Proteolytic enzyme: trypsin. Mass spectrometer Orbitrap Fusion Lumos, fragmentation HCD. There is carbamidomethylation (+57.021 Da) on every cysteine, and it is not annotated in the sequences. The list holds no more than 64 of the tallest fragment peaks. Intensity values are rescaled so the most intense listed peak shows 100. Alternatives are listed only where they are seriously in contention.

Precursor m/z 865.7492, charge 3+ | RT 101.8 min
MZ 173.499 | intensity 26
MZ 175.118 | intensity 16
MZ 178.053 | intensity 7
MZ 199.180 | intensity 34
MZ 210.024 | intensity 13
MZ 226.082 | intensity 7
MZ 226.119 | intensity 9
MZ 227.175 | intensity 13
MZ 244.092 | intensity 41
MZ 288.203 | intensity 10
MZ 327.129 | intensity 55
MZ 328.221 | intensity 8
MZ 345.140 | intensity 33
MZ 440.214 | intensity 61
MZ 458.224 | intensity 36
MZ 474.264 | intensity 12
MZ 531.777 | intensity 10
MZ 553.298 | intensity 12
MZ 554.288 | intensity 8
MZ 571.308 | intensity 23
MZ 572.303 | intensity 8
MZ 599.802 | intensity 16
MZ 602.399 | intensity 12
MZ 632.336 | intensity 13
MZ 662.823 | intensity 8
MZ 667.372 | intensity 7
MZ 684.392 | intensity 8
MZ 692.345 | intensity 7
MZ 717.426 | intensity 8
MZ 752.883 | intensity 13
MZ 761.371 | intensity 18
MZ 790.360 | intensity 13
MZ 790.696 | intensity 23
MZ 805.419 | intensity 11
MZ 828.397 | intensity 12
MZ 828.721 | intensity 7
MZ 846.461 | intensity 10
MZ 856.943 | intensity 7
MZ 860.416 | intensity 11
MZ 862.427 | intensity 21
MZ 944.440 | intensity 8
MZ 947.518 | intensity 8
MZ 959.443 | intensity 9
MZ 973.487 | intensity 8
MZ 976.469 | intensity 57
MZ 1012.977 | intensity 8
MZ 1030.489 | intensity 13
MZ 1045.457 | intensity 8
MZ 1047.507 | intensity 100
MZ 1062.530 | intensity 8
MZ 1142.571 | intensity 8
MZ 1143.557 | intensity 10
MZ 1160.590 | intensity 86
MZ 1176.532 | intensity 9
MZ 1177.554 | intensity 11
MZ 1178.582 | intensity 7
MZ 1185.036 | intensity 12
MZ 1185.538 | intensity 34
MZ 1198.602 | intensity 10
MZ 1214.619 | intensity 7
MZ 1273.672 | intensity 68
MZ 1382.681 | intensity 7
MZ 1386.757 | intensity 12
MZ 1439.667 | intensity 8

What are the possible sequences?
  IISNSGHSFNVDFDDTEDKSVLR (confident)

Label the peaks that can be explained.
175.118 y1, 199.180 a2, 227.175 b2, 288.203 y2, 474.264 y8++, 531.777 y9++, 554.288 b6-H2O, 572.303 b6, 602.399 y5, 662.823 y11++, 692.345 b7-NH3, 717.426 y6, 790.360 y21+++, 790.696 y21+++ iso1, 846.461 y7, 947.518 y8, 1062.530 y9, 1176.532 y21-NH3++, 1185.036 y21++, 1439.667 y12
Probable co-eluting peptide: NETIILANTENTELR, charge 2, m/z 865.95; its peaks: 244.092 b2, 345.140 b3, 458.224 b4, 571.308 b5, 632.336 y5, 684.392 b6, 862.427 y7, 976.469 y8, 1047.507 y9, 1160.590 y10, 1273.672 y11, 1386.757 y12